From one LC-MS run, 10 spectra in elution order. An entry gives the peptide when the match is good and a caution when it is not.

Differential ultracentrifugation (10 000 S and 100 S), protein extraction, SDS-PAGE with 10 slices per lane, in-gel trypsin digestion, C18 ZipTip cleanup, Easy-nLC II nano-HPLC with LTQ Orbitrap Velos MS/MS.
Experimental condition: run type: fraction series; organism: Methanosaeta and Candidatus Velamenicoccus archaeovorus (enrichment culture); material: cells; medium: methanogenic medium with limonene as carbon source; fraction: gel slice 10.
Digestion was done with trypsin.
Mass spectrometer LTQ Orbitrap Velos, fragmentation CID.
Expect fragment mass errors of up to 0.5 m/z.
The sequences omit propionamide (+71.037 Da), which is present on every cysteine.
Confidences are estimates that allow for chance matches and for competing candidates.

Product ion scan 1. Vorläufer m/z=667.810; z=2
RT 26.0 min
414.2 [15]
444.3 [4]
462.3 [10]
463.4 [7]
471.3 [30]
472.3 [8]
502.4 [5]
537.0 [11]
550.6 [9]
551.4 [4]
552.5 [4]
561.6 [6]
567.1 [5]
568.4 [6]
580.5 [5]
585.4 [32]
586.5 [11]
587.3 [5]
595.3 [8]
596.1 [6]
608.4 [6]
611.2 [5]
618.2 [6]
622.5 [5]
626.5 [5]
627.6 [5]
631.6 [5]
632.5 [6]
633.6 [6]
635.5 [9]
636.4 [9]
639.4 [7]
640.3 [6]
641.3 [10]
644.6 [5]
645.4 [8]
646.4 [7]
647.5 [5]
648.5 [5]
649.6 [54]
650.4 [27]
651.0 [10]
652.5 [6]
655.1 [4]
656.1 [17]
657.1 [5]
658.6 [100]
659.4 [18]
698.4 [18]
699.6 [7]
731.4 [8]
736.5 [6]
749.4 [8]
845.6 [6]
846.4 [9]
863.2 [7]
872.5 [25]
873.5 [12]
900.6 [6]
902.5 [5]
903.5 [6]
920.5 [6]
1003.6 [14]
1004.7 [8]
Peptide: GSGEMCLNGPAAR with an M+1 precursor
Confidence: 90%
Peak labels: 414.2 is y4, 444.3 is b5-H2O, 462.3 is b5, 471.3 is y5, 472.3 is y5 iso1, 585.4 is y6, 586.5 is y6 iso1, 618.2 is b6-H2O, 636.4 is b6, 658.6 is precursor-H2O++, 698.4 is y7, 699.6 is y7 iso1, 731.4 is b7-H2O, 749.4 is b7, 846.4 is b8-NH3, 872.5 is y8, 873.5 is y8 iso1, 920.5 is b9, 1003.6 is y9, 1004.7 is y9 iso1

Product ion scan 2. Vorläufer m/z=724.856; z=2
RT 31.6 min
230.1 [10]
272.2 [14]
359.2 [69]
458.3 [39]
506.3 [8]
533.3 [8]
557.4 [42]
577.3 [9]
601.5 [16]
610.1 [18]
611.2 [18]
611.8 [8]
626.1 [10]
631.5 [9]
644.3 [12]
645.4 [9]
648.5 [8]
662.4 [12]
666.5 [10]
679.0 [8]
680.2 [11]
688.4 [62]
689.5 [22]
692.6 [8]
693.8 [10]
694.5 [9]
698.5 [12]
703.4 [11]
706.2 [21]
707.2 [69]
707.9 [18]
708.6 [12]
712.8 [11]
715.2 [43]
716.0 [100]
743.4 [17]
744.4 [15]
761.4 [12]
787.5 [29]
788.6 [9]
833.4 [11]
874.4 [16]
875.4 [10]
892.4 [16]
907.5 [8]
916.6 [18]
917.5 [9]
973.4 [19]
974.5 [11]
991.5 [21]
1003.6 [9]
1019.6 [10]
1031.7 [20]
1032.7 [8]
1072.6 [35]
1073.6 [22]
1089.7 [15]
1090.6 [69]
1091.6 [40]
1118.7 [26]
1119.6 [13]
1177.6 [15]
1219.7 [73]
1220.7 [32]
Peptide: TQTSN(+0.98)EVMVVSPR
Confidence: 98%
Peak labels: 230.1 is b2, 272.2 is y2, 359.2 is y3, 458.3 is y4, 533.3 is b5, 557.4 is y5, 644.3 is b6-H2O, 662.4 is b6, 688.4 is y6, 689.5 is y6 iso1, 716.0 is precursor-H2O++, 743.4 is b7-H2O, 761.4 is b7, 787.5 is y7, 788.6 is y7 iso1, 874.4 is b8-H2O, 892.4 is b8, 916.6 is y8, 917.5 is y8 iso1, 973.4 is b9-H2O, 974.5 is b9-H2O iso1, 991.5 is b9, 1031.7 is y9, 1032.7 is y9 iso1, 1072.6 is b10-H2O, 1073.6 is b10-H2O iso1, 1090.6 is b10, 1091.6 is b10 iso1, 1118.7 is y10, 1119.6 is y10 iso1, 1177.6 is b11, 1219.7 is y11, 1220.7 is y11 iso1

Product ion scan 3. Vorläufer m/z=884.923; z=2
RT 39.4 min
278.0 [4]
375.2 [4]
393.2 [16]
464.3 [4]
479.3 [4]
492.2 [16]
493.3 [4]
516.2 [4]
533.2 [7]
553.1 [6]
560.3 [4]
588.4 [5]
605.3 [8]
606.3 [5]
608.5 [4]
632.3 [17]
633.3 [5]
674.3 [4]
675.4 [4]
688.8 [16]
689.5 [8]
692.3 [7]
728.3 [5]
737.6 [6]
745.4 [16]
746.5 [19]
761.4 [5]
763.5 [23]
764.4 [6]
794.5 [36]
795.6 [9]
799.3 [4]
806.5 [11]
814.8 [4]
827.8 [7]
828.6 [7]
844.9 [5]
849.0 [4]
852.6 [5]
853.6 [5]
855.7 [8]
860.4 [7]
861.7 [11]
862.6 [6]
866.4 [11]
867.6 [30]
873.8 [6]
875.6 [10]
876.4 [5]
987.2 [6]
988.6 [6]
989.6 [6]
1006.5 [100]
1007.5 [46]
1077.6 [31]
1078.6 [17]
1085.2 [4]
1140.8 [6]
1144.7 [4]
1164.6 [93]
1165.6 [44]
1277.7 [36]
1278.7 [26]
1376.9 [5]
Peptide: NYDVISAPN(+0.98)GEEGFKK
Confidence: 98%
Peak labels: 375.2 is b3-H2O, 393.2 is b3, 464.3 is a4, 479.3 is y4, 492.2 is b4, 493.3 is b4 iso1, 588.4 is b5-NH3, 605.3 is b5, 608.5 is y5, 674.3 is b6-H2O, 688.8 is y13++, 692.3 is b6, 745.4 is b7-H2O, 746.5 is y14++ or b7-NH3, 763.5 is b7, 764.4 is b7 iso1, 794.5 is y7, 795.6 is y7 iso1, 860.4 is b8, 988.6 is y9-H2O, 1006.5 is y9, 1007.5 is y9 iso1, 1077.6 is y10, 1078.6 is y10 iso1, 1164.6 is y11, 1165.6 is y11 iso1, 1277.7 is y12, 1278.7 is y12 iso1

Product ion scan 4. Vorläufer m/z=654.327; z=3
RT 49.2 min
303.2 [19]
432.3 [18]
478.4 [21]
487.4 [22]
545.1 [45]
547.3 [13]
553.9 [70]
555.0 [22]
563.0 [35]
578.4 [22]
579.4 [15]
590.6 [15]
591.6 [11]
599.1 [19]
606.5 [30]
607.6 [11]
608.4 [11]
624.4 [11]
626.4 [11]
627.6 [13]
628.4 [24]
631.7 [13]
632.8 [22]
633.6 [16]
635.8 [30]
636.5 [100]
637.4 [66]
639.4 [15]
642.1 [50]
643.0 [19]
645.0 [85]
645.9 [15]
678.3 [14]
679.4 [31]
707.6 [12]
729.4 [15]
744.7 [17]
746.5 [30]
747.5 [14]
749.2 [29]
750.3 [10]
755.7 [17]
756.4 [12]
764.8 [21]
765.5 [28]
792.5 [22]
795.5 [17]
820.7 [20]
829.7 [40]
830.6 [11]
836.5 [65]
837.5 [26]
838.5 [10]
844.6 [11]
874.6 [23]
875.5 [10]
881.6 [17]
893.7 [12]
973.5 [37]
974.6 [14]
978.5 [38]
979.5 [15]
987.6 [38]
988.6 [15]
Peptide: RLITFDQLHSAMDEQR with an M+1 precursor
Confidence: 99%
Peak labels: 303.2 is y2, 432.3 is y3, 487.4 is y8++, 547.3 is y4, 563.0 is b9++, 606.5 is b10++, 642.1 is b11++, 678.3 is y5, 707.6 is b12++, 729.4 is b6-NH3, 746.5 is b6, 747.5 is b6 iso1, 749.2 is y6, 750.3 is y6 iso1, 829.7 is b14++, 836.5 is y7, 837.5 is y7 iso1, 874.6 is b7, 875.5 is b7 iso1, 893.7 is b15++ or y15-H2O++, 973.5 is y8, 974.6 is y8 iso1, 987.6 is b8, 988.6 is b8 iso1

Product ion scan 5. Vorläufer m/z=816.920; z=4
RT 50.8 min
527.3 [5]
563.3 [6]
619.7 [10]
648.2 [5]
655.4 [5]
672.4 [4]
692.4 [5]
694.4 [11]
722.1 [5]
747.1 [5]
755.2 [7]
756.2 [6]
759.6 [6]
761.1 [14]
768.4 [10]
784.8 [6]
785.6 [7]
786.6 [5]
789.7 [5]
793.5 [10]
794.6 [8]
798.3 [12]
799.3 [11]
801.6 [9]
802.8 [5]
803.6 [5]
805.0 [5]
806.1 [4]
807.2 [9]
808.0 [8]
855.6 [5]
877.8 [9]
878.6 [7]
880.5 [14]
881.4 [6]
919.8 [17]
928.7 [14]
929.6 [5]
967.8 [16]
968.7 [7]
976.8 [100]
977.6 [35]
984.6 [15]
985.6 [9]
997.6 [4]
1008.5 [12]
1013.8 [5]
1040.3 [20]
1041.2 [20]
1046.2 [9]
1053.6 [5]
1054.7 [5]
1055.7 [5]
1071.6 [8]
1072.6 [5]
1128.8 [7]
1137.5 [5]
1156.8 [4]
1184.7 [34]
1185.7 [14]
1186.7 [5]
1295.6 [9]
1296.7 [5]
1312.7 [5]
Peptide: RLQEQLSESIKPTMITIGTEQSTEMREK with an M+1 precursor
Confidence: 99%
Peak labels: 527.3 is b4, 563.3 is y4, 655.4 is b5, 692.4 is y5, 694.4 is y18+++, 761.1 is y20+++, 768.4 is b6, 793.5 is y6, 855.6 is b7, 877.8 is y15++ or b15++, 880.5 is y7, 881.4 is y7 iso1, 928.7 is b16++, 976.8 is y17++, 984.6 is b8, 985.6 is b8 iso1, 1008.5 is y8, 1013.8 is b18++, 1053.6 is b9-H2O, 1071.6 is b9, 1072.6 is b9 iso1, 1128.8 is b20++, 1137.5 is y9, 1184.7 is b10, 1185.7 is b10 iso1, 1295.6 is y11, 1296.7 is y11 iso1, 1312.7 is b11

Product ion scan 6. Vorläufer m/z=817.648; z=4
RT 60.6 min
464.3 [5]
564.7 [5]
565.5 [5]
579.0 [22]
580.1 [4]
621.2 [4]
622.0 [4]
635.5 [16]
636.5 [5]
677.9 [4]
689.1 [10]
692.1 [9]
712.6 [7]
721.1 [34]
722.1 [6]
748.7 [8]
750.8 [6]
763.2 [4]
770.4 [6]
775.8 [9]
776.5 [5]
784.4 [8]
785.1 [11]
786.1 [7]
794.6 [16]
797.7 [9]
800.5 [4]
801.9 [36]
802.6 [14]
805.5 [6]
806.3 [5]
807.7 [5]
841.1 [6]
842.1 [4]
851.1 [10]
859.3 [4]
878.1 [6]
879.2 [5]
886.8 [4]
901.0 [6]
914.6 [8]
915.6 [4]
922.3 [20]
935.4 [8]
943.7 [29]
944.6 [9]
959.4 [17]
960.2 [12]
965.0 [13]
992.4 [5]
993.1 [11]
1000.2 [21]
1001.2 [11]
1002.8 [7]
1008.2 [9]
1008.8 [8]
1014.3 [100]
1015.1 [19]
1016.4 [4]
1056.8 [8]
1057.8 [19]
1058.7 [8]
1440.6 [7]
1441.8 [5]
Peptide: PMFENQTNGHIINALFPQSNAHNIDLM(+15.99)GK
Confidence: 99%
Peak labels: 564.7 is y10++, 579.0 is y5, 580.1 is y5 iso1, 635.5 is b11++, 692.1 is y6, 721.1 is y13++, 748.7 is b13++, 784.4 is b14++, 794.6 is y14++, 851.1 is y15++, 914.6 is b16++, 935.4 is b25+++, 943.7 is y17++, 1000.2 is y18++, 1014.3 is y9, 1015.1 is y9 iso1, 1440.6 is y13, 1441.8 is y13 iso1

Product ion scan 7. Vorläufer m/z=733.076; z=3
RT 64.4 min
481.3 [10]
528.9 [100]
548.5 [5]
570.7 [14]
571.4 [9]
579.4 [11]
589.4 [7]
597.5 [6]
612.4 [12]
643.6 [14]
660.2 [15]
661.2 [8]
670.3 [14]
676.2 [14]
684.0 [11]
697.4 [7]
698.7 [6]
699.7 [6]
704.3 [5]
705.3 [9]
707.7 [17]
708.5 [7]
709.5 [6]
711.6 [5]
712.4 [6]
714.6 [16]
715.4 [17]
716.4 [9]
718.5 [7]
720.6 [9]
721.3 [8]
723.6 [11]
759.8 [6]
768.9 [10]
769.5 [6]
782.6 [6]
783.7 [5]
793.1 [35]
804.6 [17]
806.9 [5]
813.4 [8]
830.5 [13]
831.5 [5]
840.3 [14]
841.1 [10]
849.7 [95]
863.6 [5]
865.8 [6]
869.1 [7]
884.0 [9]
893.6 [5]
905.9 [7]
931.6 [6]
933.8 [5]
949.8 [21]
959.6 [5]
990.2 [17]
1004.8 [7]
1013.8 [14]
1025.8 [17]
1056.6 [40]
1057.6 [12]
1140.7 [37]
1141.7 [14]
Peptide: GIQSIIIGEKTPEGLAEELAK with an M+1 precursor
Confidence: 99%
Peak labels: 481.3 is b5-H2O, 528.9 is y10++, 579.4 is y11++, 589.4 is y5, 612.4 is b6, 643.6 is y12++, 684.0 is b13++, 712.4 is b14++, 768.9 is b15++, 782.6 is b8, 793.1 is y15++, 804.6 is b16++, 813.4 is y8-NH3, 830.5 is y8, 831.5 is y8 iso1, 849.7 is y16++, 869.1 is b17++, 933.8 is b18++, 949.8 is y18++, 959.6 is y9, 990.2 is b19++, 1013.8 is y19++, 1025.8 is b20++, 1056.6 is y10, 1057.6 is y10 iso1, 1140.7 is b11, 1141.7 is b11 iso1

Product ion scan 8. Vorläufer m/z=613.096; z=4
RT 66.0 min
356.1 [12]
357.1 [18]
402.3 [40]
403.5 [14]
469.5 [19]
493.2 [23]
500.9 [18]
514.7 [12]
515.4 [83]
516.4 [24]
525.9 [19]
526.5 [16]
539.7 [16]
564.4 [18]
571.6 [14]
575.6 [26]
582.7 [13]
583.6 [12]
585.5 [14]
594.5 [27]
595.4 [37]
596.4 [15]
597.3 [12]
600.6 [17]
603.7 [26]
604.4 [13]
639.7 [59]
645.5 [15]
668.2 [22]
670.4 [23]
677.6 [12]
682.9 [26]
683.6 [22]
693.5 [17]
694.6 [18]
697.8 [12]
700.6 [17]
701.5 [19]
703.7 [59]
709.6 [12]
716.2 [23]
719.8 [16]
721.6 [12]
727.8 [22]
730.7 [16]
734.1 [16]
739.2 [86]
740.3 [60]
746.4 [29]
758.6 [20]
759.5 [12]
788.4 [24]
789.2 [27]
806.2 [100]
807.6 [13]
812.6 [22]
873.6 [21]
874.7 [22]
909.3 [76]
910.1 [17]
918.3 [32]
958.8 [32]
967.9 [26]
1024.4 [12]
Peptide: VLEEPLRQLAANAAVDGSVIVQR with an M+1 precursor
Confidence: 98%
Peak labels: 402.3 is y3, 403.5 is y3 iso1, 515.4 is y4, 516.4 is y4 iso1, 575.6 is b10++, 668.2 is b12++, 701.5 is y6, 703.7 is b13++, 739.2 is b14++, 758.6 is y7, 759.5 is y7 iso1, 788.4 is b15++, 806.2 is y16++, 873.6 is y8, 874.7 is b17++, 918.3 is b18++

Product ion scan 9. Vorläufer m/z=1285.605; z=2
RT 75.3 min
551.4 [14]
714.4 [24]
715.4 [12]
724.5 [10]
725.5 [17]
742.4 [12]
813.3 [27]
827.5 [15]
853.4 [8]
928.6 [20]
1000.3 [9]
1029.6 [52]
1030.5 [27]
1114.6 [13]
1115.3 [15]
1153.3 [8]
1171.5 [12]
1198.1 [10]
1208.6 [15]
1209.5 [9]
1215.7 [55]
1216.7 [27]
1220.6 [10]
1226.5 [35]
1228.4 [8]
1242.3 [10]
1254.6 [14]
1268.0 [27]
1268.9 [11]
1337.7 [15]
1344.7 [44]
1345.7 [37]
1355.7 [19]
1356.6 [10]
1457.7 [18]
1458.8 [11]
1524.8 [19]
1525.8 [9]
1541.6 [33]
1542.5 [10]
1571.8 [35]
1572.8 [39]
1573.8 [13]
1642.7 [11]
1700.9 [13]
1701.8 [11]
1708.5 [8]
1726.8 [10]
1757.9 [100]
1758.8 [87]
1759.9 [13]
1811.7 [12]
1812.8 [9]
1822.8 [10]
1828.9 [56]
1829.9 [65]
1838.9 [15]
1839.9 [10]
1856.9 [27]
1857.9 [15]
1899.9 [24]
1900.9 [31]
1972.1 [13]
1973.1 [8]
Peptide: NN(+0.98)LQEAAAGENLEWTTLYADFAK
Confidence: 45%
Could also be: N(+0.98)NLQEAAAGENLEWTTLYADFAK (confidence 20%); NNLQ(+0.98)EAAAGENLEWTTLYADFAK (confidence 20%); another sequence or form (confidence 15%)
The peaks do not settle the modification site.
Peak labels under the best match: 551.4 is y5, 714.4 is y6, 715.4 is y6 iso1, 724.5 is b7-H2O, 725.5 is b7-NH3, 742.4 is b7, 813.3 is b8, 827.5 is y7, 853.4 is b9-NH3, 928.6 is y8, 1029.6 is y9, 1030.5 is y9 iso1, 1114.6 is y20++, 1208.6 is b12-H2O, 1209.5 is b12-H2O iso1, 1215.7 is y10, 1216.7 is y10 iso1, 1226.5 is b12, 1337.7 is b13-H2O, 1344.7 is y11, 1345.7 is y11 iso1, 1355.7 is b13, 1356.6 is b13 iso1, 1457.7 is y12, 1458.8 is y12 iso1, 1541.6 is b14, 1542.5 is b14 iso1, 1571.8 is y13, 1572.8 is y13 iso1, 1642.7 is b15, 1700.9 is y14, 1701.8 is y14 iso1, 1726.8 is b16-NH3, 1757.9 is y15, 1758.8 is y15 iso1, 1828.9 is y16, 1829.9 is y16 iso1, 1838.9 is b17-H2O, 1856.9 is b17, 1857.9 is b17 iso1, 1899.9 is y17, 1900.9 is y17 iso1

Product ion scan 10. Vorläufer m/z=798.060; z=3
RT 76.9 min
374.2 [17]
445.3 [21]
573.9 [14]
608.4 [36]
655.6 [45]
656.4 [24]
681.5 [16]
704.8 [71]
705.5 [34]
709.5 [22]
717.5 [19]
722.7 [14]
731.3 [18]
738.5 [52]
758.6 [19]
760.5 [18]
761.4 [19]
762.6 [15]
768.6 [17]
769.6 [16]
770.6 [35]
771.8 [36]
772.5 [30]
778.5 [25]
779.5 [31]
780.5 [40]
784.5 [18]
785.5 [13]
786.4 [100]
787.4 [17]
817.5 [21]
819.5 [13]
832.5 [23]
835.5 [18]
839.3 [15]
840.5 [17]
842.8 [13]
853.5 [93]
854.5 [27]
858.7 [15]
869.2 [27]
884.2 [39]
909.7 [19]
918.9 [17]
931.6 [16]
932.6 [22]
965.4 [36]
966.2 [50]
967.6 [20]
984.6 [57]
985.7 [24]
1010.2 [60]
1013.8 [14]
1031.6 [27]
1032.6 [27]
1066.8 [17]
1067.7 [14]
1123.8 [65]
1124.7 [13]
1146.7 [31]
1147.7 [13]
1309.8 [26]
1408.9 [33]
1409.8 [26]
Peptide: VDNN(+0.98)LVYLVDYVMGSTYANLK
Confidence: 55%
Could also be: VDN(+0.98)NLVYLVDYVMGSTYANLK (confidence 35%)
The peaks do not settle the modification site.
Peak labels under the best match: 374.2 is y3, 445.3 is y4, 573.9 is b10++, 608.4 is y5, 655.6 is b11++, 681.5 is y12++, 704.8 is b12++, 709.5 is y6, 731.3 is y13++, 761.4 is b13-H2O++, 770.6 is b13++, 778.5 is y7-H2O or y14-H2O++, 819.5 is b7, 835.5 is y8-H2O, 842.8 is b15++, 853.5 is y8, 854.5 is y8 iso1, 869.2 is y15++, 884.2 is b16-H2O++, 909.7 is y16-H2O++, 918.9 is y16++, 932.6 is b8, 984.6 is y9, 985.7 is y9 iso1, 1010.2 is b18++, 1031.6 is b9, 1123.8 is b20++, 1146.7 is b10, 1147.7 is b10 iso1, 1309.8 is b11, 1408.9 is b12, 1409.8 is b12 iso1